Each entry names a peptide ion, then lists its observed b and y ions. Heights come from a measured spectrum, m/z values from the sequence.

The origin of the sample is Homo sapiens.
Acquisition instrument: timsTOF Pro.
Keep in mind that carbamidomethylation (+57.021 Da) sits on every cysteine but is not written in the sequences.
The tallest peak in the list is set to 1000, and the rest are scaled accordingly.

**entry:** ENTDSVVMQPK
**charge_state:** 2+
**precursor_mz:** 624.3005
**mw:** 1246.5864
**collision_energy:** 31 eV
345.140[1000] [b3]
503.265[918] [y4]
602.333[812] [y5]
244.093[547] [b2]
788.433[541] [y7]
244.166[484] [y2]
1101.488[447] [b10]
903.460[390] [y8]
372.224[352] [y3]
701.401[283] [y6]
1004.508[189] [y9]

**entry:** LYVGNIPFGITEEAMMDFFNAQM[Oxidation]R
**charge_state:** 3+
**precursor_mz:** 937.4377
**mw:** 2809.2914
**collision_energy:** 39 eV
1189.534[1000] [y20^2+]
547.287[858] [b5]
635.293[825] [y5]
521.250[667] [y4]
1074.598[583] [b10]
782.361[542] [y6]
660.372[475] [b6]
757.424[383] [b7]
1075.971[275] [y18^2+]
929.430[167] [y7]
450.213[117] [y3]

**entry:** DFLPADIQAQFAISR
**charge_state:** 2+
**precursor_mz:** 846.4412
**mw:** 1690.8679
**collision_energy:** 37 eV
721.399[1000] [y6]
971.483[946] [b9]
473.239[877] [b4]
263.103[692] [b2]
1317.647[646] [b12]
593.341[584] [y5]
920.495[577] [y8]
446.272[569] [y4]
1148.606[569] [y10]
792.436[562] [y7]
1219.643[531] [y11]
376.187[523] [b3]
1099.542[516] [b10]
659.304[485] [b6]
900.446[438] [b8]
1033.579[323] [y9]
1316.696[238] [y12]
772.388[192] [b7]

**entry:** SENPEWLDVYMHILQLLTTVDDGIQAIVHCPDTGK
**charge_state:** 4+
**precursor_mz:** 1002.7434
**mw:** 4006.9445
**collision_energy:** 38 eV
305.182[1000] [y3]
963.965[751] [y18^2+]
913.441[726] [y17^2+]
743.299[719] [b6]
331.125[647] [b3]
864.409[614] [b14^2+]
928.438[595] [b15^2+]
698.356[588] [y13^2+]
428.178[575] [b4]
913.420[562] [y8]
984.980[484] [b16^2+]
677.292[471] [y6]
1225.599[471] [y11]
517.262[444] [y5]
557.220[444] [b5]
1020.507[431] [y19^2+]
856.384[425] [b7]
1041.522[412] [b17^2+]
217.082[333] [b2]
971.411[333] [b8]
751.324[288] [b12^2+]

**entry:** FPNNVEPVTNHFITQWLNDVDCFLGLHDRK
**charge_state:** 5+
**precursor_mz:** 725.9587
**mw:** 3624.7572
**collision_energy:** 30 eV
794.880[1000] [y13^2+]
573.298[823] [y9^2+]
851.422[631] [y14^2+]
701.325[469] [b6]
698.836[446] [b12^2+]
680.346[438] [y11^2+]
755.378[388] [b13^2+]
944.462[346] [y15^2+]
555.300[342] [y4]
737.859[327] [y12^2+]
805.902[315] [b14^2+]
630.811[308] [y10^2+]
1019.513[304] [b17^2+]
419.748[296] [y7^2+]
798.378[285] [b7]
838.489[265] [y7]
869.931[246] [b15^2+]
418.241[242] [y3]
725.405[219] [y6]
962.971[208] [b16^2+]
1145.588[196] [y9]
668.384[138] [y5]
572.283[119] [b5]

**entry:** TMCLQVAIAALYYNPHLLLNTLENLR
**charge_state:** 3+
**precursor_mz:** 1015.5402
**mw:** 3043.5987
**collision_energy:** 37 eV
1156.642[1000] [y20^2+]
804.374[489] [b7]
855.470[485] [y14^2+]
980.495[403] [b17^2+]
937.002[389] [y15^2+]
1064.581[383] [y18^2+]
993.544[356] [y16^2+]
773.939[323] [y13^2+]
393.126[310] [b3]
634.269[310] [b5]
733.337[274] [b6]
1037.037[257] [b18^2+]
506.210[248] [b4]
1406.763[234] [y24^2+]
917.458[231] [b8]
288.203[205] [y2]
1029.062[205] [y17^2+]
1121.123[201] [y19^2+]
972.547[195] [y8]
1270.205[191] [y22^2+]
1059.533[175] [b10]
745.420[142] [y6]
988.495[142] [b9]

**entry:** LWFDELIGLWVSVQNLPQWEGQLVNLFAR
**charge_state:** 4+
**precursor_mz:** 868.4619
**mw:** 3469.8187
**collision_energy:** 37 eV
300.171[1000] [b2]
832.504[873] [y7]
892.976[843] [y15^2+]
779.412[627] [y13^2+]
393.224[537] [y3]
804.393[306] [b6]
719.420[261] [y6]
974.498[261] [b8]
917.477[246] [b7]
960.562[187] [y8]
1017.584[187] [y9]
620.352[172] [y5]
1087.582[134] [b9]

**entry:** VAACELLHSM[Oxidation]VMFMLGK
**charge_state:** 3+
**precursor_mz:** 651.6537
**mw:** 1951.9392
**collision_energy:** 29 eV
598.785[1000] [y10^2+]
317.218[844] [y3]
776.390[844] [y13^2+]
402.181[762] [b4]
448.259[673] [y4]
894.450[605] [b8]
491.245[599] [b9^2+]
856.406[551] [y14^2+]
242.150[538] [b3]
1196.562[524] [y10]
655.327[428] [y11^2+]
927.443[415] [y16^2+]
711.869[374] [y12^2+]
595.327[361] [y5]
891.924[333] [y15^2+]
1059.504[320] [y9]
564.762[61] [b10^2+]